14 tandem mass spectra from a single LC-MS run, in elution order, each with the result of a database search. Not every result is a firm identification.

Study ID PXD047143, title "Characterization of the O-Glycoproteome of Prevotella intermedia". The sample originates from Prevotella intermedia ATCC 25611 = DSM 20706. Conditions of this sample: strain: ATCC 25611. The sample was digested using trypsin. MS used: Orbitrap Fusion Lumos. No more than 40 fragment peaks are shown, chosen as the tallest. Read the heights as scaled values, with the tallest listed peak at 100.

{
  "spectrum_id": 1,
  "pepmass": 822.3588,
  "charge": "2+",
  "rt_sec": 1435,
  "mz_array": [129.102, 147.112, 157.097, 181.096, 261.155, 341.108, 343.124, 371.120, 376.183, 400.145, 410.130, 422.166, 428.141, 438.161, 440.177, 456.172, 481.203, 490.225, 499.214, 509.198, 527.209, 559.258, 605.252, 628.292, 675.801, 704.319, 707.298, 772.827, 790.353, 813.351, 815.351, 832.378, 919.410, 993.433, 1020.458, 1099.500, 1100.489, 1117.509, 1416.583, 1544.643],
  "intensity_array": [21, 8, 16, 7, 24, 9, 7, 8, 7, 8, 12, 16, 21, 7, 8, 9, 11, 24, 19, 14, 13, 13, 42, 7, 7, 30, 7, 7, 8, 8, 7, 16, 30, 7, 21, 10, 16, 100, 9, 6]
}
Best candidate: VGAN(-nh3)DSPTSQVDNDNK - 70%
Peak assignments:
129.102: a2
147.112: y1
157.097: b2
261.155: y2
341.108: int GAN(-nh3)D
371.120: int AN(-nh3)DS
376.183: y3
422.166: b5-18
440.177: b5
490.225: y4
499.214: a6
509.198: b6-18
527.209: b6
559.258: y10^2+
605.252: y5
628.292: int PTSQVD
704.319: y6
707.298: b8-18
772.827: y15^2+
813.351: prec-18^2+
815.351: y7-17
832.378: y7
919.410: y8
1020.458: y9
1099.500: y10-18
1100.489: y10-17
1117.509: y10
1416.583: y13
1544.643: y15

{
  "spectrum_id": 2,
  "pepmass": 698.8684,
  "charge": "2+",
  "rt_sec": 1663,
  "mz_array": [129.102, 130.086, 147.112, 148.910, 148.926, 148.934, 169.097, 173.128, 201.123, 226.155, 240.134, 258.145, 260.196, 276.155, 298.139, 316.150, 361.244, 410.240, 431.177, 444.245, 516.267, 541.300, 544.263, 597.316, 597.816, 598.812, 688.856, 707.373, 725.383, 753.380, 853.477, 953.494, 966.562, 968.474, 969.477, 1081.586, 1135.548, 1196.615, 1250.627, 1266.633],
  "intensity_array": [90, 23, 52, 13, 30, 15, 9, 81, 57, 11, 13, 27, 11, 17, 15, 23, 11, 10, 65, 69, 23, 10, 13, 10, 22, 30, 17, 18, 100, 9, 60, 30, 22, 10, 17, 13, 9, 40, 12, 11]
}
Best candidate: unknown

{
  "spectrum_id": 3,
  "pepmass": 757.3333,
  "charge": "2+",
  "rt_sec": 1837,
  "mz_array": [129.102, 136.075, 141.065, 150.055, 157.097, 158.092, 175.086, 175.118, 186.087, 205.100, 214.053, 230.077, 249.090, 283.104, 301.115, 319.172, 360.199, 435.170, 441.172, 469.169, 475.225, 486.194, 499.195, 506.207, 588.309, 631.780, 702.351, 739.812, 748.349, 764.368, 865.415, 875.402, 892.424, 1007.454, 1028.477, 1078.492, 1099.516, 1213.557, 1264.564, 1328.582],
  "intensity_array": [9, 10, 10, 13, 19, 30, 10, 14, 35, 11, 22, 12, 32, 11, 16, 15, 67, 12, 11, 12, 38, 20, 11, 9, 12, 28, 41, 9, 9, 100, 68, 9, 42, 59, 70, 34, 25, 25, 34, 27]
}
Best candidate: NADNAYYNLN(deam)GQR - 99%
Order not shown by the fragments: N1-A2, G11-Q12
Peak assignments:
136.075: Y immonium
158.092: a2
175.118: y1
186.087: b2
230.077: int DN
283.104: b3-18
301.115: b3
360.199: y3
469.169: b5-17
475.225: y4
486.194: b5
588.309: y5
702.351: y6
865.415: y7
1028.477: y8
1099.516: y9
1213.557: y10
1328.582: y11

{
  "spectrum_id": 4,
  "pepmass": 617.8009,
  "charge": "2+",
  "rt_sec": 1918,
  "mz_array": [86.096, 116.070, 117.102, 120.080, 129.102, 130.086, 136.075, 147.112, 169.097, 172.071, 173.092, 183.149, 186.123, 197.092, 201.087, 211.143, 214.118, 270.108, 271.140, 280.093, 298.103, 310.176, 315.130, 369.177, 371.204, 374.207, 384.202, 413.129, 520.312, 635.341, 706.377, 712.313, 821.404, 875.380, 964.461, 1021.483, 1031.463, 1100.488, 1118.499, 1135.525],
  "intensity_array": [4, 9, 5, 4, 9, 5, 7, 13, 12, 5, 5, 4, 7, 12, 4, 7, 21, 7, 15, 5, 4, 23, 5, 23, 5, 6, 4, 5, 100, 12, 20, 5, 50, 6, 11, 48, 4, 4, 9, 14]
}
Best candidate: VNGE(me)DADPLYK - 90%
Order not shown by the fragments: P8-L9
Peak assignments:
86.096: L/I immonium
129.102: y1-18
130.086: y1-17
136.075: Y immonium
147.112: y1
172.071: int NG
173.092: int GE(me)-28
183.149: int PL-28
186.123: a2
197.092: b2-17
201.087: int GE(me)
211.143: int PL
214.118: b2
271.140: b3
310.176: y2
315.130: int NGE(me)
374.207: int PLY
520.312: y4
635.341: y5
706.377: y6
821.404: y7
964.461: y8
1021.483: y9
1118.499: y10-17
1135.525: y10

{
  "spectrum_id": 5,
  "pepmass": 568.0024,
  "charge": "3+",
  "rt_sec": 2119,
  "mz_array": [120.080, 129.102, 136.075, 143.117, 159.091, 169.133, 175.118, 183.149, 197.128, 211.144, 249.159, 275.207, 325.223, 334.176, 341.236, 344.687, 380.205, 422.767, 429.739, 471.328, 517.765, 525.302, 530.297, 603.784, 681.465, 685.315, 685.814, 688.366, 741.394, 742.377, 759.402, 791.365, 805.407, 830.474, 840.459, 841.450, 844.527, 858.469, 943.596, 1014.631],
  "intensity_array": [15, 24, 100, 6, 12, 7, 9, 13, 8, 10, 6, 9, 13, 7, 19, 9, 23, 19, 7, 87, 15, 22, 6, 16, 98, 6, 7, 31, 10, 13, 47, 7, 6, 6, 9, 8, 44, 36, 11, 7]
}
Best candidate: unassigned

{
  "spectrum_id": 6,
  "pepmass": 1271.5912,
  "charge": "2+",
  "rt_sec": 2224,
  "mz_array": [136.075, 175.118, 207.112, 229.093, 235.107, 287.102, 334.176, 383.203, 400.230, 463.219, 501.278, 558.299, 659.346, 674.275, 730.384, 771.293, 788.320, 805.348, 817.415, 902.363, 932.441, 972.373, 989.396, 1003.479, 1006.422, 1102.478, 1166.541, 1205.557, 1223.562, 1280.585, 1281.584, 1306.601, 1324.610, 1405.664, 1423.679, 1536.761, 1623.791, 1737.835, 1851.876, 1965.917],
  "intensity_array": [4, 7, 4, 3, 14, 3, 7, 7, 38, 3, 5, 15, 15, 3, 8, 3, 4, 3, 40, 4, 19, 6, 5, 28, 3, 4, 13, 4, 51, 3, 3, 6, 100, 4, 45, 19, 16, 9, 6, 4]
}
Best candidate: YAVENNNNSLVTGYADSATGTPQR - 75%
Peak assignments:
136.075: Y immonium
175.118: y1
207.112: a2
229.093: int NN
235.107: b2
334.176: b3
383.203: y3-17
400.230: y3
463.219: b4
501.278: y4
558.299: y5
659.346: y6
674.275: b6-17
730.384: y7
788.320: b7-17
805.348: b7
817.415: y8
902.363: b8-17
932.441: y9
989.396: b9-17
1003.479: y10
1006.422: b9
1102.478: b10-17
1166.541: y11
1205.557: y12-18
1223.562: y12
1306.601: y13-18
1324.610: y13
1405.664: y14-18
1423.679: y14
1536.761: y15
1623.791: y16
1737.835: y17
1851.876: y18
1965.917: y19

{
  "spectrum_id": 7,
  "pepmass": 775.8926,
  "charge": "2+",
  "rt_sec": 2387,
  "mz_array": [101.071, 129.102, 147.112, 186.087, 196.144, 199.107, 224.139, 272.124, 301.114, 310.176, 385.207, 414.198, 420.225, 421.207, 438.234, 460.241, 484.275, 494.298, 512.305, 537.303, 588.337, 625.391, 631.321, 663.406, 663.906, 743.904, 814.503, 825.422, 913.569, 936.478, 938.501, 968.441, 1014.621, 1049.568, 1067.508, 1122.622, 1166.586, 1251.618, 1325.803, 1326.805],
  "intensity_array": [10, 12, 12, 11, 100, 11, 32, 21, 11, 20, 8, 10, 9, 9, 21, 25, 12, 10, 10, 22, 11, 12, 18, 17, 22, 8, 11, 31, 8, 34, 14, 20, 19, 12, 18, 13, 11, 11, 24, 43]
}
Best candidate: IGQDSLGNDIVQYK via the M+1 peak - 90%
Order not shown by the fragments: I1-Q3, G7-I10
Peak assignments:
101.071: Q immonium
129.102: y1-18
147.112: y1
301.114: int GQD
310.176: y2
414.198: b4
420.225: y3-18
421.207: y3-17
438.234: y3
537.303: y4
936.478: y8
1049.568: y9
1251.618: y11

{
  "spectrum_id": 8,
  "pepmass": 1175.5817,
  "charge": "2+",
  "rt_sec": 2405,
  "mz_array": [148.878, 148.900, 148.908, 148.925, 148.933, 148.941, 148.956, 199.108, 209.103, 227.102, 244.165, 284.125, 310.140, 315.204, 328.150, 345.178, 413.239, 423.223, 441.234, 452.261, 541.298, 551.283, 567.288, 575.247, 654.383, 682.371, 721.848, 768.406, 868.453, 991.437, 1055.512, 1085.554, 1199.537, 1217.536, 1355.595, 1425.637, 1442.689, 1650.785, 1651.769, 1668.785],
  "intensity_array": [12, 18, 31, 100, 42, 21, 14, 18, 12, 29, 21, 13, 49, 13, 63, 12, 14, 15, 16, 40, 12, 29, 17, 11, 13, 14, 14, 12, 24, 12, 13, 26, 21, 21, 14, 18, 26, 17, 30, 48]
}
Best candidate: AGIPETLPEPQAYDTSIN(deam)HAPK - 90%
Order not shown by the fragments: A1-L7, P8-E9, P10-D14, T15-I17, P21-K22
Peak assignments:
244.165: y2
310.140: int PET-18
315.204: y3
328.150: int PET
441.234: int IPET
452.261: y4
551.283: b6-18
567.288: y5
575.247: int PQAYD
654.383: a7
682.371: b7
721.848: y13^2+
868.453: y8
1442.689: y13
1650.785: y15-18
1651.769: y15-17
1668.785: y15

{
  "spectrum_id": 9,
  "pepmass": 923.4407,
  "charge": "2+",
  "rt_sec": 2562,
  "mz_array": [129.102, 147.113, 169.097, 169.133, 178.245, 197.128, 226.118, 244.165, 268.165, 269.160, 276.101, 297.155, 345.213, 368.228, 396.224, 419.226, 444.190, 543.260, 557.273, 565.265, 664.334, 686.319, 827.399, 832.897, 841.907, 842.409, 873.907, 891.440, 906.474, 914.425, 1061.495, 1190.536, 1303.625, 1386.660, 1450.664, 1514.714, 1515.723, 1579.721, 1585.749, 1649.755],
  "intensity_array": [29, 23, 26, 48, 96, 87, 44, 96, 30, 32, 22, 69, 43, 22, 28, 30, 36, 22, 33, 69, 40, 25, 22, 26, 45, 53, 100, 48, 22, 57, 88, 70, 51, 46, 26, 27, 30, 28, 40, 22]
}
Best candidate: VPAGAM(ox)LEFSYVGM(diox)TPK - 85%
Order not shown by the fragments: G4-A5, G13-M14
Peak assignments:
129.102: y1-18
147.113: y1
169.097: int PA
169.133: a2
197.128: b2
226.118: int PAG
244.165: y2
268.165: b3
276.101: int GAM(ox)
297.155: int PAGA
345.213: y3
368.228: a5
396.224: b5
444.190: int PAGAM(ox)
543.260: b6
557.273: int PAGAM(ox)L
565.265: y5
664.334: y6
827.399: y7
841.907: y16-64^2+
842.409: y16-64^2+ M+1
873.907: y16^2+
891.440: prec-64^2+
914.425: y8
1061.495: y9
1190.536: y10
1303.625: y11
1386.660: y12-64
1450.664: y12
1514.714: y14-64
1515.723: y14-64 M+1
1585.749: y15-64
1649.755: y15

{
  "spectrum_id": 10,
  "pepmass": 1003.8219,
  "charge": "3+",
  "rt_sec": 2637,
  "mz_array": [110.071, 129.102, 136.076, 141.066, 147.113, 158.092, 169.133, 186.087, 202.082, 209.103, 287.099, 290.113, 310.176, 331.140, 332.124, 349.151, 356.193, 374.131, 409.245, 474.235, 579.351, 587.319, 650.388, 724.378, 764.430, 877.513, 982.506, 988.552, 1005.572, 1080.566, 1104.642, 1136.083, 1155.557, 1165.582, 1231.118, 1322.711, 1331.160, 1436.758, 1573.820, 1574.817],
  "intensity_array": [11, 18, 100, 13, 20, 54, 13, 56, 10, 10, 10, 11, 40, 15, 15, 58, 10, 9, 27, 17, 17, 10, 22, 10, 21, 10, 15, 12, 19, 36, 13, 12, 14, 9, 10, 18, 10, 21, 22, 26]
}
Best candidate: NAYSNGDQPVYNIHNSMVQLNAGIVYK - 99%
Specificity: one end was not made by the enzyme; Order not shown by the fragments: N1-A2, S4-Q8, P9-V10, Y11-I13, S16-M17, G23-I24
Peak assignments:
110.071: H immonium
129.102: y1-18
136.076: Y immonium
147.113: y1
158.092: a2
186.087: b2
202.082: int SN
287.099: int NGD
310.176: y2
331.140: b3-18
332.124: b3-17
349.151: b3
356.193: int QLN
374.131: int SNGD
409.245: y3
474.235: int PVYN
579.351: y5
587.319: int PVYNI
650.388: y6
724.378: int PVYNIH
764.430: y7
877.513: y8
982.506: y17^2+
988.552: y9-17
1005.572: y9
1080.566: y19^2+
1104.642: y10
1136.083: y20-17^2+
1322.711: y12
1331.160: y24^2+
1436.758: y13
1573.820: y14
1574.817: y14 M+1

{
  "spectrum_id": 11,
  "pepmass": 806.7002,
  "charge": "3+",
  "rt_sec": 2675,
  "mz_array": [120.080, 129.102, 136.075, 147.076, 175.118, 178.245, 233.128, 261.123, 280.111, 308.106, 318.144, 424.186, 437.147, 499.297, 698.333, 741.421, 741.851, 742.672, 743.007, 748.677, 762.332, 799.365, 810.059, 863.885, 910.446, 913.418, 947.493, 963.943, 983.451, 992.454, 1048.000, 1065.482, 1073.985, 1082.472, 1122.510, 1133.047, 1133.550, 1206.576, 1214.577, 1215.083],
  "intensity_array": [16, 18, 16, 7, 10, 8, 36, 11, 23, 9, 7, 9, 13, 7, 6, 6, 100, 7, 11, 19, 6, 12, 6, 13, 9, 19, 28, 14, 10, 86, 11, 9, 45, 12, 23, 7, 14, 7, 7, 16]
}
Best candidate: SSPYGTVEDPFRPAELC(cys)FGAR - 35%
Peak assignments:
120.080: F immonium
136.075: Y immonium
147.076: a2
175.118: y1
233.128: int PY-28
261.123: int PY
318.144: int PYG
741.851: y12^2+
748.677: y19^3+
799.365: y13^2+
863.885: y14^2+
913.418: y15^2+
963.943: y16^2+
983.451: y17-18^2+
992.454: y17^2+
1073.985: y18^2+
1082.472: y9

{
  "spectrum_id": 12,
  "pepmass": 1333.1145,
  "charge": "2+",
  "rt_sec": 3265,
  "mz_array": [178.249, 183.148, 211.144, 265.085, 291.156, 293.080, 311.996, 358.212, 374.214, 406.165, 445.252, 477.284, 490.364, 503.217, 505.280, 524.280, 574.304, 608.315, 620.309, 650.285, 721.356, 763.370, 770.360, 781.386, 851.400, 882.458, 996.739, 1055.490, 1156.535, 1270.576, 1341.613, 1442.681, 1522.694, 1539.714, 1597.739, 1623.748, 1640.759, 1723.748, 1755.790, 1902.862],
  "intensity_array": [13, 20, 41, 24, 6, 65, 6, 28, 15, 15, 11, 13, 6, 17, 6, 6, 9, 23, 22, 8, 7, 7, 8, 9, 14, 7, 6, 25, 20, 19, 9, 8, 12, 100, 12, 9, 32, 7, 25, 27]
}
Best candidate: M(diox)EIPLFFDTPTANTGFNEYAAQR - 90%
Order not shown by the fragments: M1-E2, L5-F6, G15-F16, N17-E18, A21-R23
Peak assignments:
183.148: int IP-28
211.144: int IP
265.085: a2
293.080: b2
358.212: int PLF
374.214: y3
406.165: b3
445.252: y4
503.217: b4
505.280: int PLFF
608.315: y5
620.309: int PLFFD
721.356: int PLFFDT
763.370: b6
770.360: y14^2+
851.400: y7
1055.490: y9
1156.535: y10
1270.576: y11
1341.613: y12
1442.681: y13
1522.694: y14-17
1539.714: y14
1623.748: y15-17
1640.759: y15
1755.790: y16
1902.862: y17

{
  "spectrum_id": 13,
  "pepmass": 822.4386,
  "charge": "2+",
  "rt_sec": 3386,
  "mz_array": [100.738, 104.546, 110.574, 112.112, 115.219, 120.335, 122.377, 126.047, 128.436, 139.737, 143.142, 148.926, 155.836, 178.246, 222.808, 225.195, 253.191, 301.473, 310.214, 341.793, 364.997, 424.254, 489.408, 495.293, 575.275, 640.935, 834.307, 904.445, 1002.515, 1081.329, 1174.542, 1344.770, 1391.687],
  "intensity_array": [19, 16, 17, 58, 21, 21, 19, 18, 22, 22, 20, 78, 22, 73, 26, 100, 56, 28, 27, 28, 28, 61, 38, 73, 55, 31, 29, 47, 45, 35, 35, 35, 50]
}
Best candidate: (+26)-ILGNAFVNTIGENAGK - 40%
Peak assignments:
112.112: a1
225.195: a2
253.191: b2
310.214: b3
424.254: b4
495.293: b5
575.275: y6
1002.515: y10
1391.687: y14

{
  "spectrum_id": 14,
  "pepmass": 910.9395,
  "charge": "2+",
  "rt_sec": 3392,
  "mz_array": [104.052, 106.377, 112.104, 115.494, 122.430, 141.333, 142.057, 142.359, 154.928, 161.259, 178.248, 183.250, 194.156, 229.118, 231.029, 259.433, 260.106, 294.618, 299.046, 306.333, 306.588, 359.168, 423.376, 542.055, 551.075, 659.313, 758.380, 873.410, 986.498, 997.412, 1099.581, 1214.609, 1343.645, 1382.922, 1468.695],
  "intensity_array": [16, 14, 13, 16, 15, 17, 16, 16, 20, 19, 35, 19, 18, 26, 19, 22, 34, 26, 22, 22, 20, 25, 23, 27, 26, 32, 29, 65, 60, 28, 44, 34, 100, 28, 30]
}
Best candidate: ASYSHLVDILDEMQIS - 90%
Specificity: one end was not made by the enzyme; Order not shown by the fragments: A1-L6, M13-S16
Peak assignments:
104.052: M immonium
659.313: b6
758.380: b7
873.410: b8
986.498: b9
1099.581: b10
1214.609: b11
1343.645: b12